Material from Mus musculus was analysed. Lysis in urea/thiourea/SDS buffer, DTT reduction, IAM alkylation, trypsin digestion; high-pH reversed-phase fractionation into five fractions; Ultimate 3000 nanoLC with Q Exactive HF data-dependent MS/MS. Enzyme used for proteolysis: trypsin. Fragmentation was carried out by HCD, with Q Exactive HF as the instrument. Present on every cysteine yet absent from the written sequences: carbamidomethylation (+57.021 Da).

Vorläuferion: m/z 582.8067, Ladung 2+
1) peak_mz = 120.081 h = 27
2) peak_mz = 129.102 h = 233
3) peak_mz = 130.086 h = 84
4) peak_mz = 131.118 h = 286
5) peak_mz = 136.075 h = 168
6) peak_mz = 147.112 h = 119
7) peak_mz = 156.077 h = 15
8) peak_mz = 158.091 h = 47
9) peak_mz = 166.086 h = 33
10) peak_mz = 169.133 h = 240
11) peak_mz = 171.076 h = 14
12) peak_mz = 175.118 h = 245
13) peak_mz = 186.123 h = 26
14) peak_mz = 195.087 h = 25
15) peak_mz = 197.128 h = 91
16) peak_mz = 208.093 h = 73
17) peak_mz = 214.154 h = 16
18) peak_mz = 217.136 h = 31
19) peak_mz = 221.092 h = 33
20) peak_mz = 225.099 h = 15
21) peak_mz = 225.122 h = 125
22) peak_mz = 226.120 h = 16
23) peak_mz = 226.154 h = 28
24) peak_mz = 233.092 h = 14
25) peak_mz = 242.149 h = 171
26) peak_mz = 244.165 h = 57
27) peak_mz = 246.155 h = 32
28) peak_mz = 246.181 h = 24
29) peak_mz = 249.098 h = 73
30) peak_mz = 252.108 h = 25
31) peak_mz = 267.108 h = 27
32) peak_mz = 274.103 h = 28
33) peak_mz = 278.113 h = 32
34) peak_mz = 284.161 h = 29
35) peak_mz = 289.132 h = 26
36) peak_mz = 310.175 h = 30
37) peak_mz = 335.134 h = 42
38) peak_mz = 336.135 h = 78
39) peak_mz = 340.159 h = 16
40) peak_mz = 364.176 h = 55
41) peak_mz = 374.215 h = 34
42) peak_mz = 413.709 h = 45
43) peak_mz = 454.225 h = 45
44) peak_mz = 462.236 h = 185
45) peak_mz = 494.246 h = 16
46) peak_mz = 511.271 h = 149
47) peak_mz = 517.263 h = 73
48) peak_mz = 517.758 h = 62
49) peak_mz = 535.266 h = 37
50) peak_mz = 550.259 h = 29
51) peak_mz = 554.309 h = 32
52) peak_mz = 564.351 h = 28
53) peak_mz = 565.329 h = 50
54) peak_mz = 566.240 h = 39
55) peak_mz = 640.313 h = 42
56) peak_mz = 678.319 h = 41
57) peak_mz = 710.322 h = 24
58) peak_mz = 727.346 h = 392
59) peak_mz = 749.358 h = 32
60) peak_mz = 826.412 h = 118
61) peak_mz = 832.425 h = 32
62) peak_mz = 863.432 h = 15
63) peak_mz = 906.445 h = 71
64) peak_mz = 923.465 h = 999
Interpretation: IQPVSEHQAR
Est. probability: 0.99
PTMs: none; Elemental formula: C49H81N17O16; Theoretical neutral mass: 1163.6047 Da; Mass error: -5.0 ppm; Matched intensity: 63%; Bonds covered: 8 of 9; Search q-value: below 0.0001; From protein: A-kinase anchor protein 9 (Akap9, Q70FJ1); Protein positions: 2060-2069; Observed mass: 1163.599 Da; Residues whose order the peaks leave open: I1-Q2
Peak annotations:
158.091	y_1-17
169.133	int(PV-28)
175.118	y_1
197.128	int(PV)
214.154	a_2
225.122	b_2-17
226.120	int(QP)
242.149	b_2
246.155	y_2
249.098	int(EH-18)
267.108	int(EH)
284.161	int(PVS)
364.176	y_6^2
374.215	y_3
413.709	y_7^2
462.236	y_8^2
494.246	y_4-17
511.271	y_4
517.263	y_9-18^2
550.259	int(PVSEH)
640.313	y_5
678.319	int(PVSEHQ)
710.322	y_6-17
727.346	y_6
826.412	y_7
906.445	y_8-17
923.465	y_8